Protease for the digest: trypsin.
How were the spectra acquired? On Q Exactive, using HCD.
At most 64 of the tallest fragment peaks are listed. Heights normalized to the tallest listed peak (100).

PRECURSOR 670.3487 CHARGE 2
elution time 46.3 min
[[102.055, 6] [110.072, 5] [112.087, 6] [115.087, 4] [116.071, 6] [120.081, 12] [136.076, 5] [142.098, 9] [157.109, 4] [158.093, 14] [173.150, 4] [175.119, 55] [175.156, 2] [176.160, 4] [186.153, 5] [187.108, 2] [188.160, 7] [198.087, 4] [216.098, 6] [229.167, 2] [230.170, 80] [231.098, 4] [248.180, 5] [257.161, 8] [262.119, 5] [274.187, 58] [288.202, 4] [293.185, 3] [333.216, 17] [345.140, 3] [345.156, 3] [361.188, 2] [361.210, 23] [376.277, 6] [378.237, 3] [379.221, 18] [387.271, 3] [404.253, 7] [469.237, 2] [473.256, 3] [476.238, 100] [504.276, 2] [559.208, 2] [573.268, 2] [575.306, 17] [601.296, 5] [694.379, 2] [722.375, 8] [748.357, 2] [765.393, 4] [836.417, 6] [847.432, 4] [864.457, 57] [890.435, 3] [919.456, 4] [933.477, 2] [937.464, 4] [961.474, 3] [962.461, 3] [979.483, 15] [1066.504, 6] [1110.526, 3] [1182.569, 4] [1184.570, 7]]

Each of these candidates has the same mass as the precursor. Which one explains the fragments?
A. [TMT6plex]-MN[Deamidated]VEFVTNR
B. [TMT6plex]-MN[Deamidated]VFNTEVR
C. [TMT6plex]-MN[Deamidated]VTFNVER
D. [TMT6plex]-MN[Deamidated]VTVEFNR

Candidate B, [TMT6plex]-MN[Deamidated]VFNTEVR.

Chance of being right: 99%
What each peak is:
| m/z | ion |
|---|---|
| 175.119 | y1 |
| 274.187 | y2 |
| 504.276 | y4 |
| 765.393 | y6 |
| 864.457 | y7 |
| 979.483 | y8 |
| 361.210 | b1 |
| 476.238 | b2 |
| 575.306 | b3 |
| 722.375 | b4 |
| 836.417 | b5 |
| 937.464 | b6 |
| 1066.504 | b7 |
| 157.109 | y1-H2O |
| 158.093 | y1-NH3 |
| 257.161 | y2-NH3 |
| 601.296 | y5-NH3 |
| 748.357 | y6-NH3 |
| 847.432 | y7-NH3 |
| 961.474 | y8-H2O |
| 962.461 | y8-NH3 |
| 919.456 | b6-H2O |
| 333.216 | a1 |
| 694.379 | a4 |
| 198.087 | int(NT-H2O) |
| 216.098 | int(NT) |
| 231.098 | int(TE) |
| 262.119 | int(FN) |
| 345.140 | int(NTE) |
| 361.188 | int(VFN) |
| 102.055 | E immonium |
| 112.087 | R-NH3 immonium |
| 120.081 | F immonium |
| 230.170 | cleaved tag |